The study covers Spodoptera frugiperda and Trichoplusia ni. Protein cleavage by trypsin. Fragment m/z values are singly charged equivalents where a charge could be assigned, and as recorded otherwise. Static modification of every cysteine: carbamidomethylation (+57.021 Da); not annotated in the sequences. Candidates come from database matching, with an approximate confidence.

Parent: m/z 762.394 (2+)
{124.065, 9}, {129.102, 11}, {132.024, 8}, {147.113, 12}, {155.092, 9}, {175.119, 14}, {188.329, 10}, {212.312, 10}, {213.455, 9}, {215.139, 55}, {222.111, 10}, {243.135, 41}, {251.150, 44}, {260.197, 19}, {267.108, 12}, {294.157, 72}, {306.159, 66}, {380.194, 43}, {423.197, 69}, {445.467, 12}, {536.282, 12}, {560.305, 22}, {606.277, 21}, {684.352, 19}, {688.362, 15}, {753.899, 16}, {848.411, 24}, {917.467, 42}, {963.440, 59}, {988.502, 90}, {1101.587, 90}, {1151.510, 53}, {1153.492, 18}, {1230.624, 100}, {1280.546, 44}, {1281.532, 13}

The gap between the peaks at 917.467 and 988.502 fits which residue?
Gap of 71.035 observed, consistent with residue mass 71.037 for alanine (A).

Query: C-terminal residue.
That is lysine (K).

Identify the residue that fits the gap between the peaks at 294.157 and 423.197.
Spacing 129.040 -> glutamate (E), residue mass 129.043.

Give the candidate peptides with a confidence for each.
[Carbamyl]-LHELATQQGQDLK (85%)

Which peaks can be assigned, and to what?
129.10 [a1], 147.11 [y1], 215.14 [internal-EL-CO], 243.14 [internal-EL], 260.20 [y2], 267.11 [internal-HE], 294.16 [b2], 380.19 [internal-HEL], 423.20 [b3], 536.28 [b4], 560.31 [y5], 684.35 [y12++], 688.36 [y6], 917.47 [y8], 988.50 [y9], 1101.59 [y10], 1230.62 [y11]

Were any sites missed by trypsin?
None were missed.

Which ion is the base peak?
m/z: 1230.624 | Ion: y11 | Description: the last 11 residues (ELATQQGQDLK), charge 1+

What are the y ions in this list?
y1, y2, y5, y6, y8, y9, y10, y11 and y12.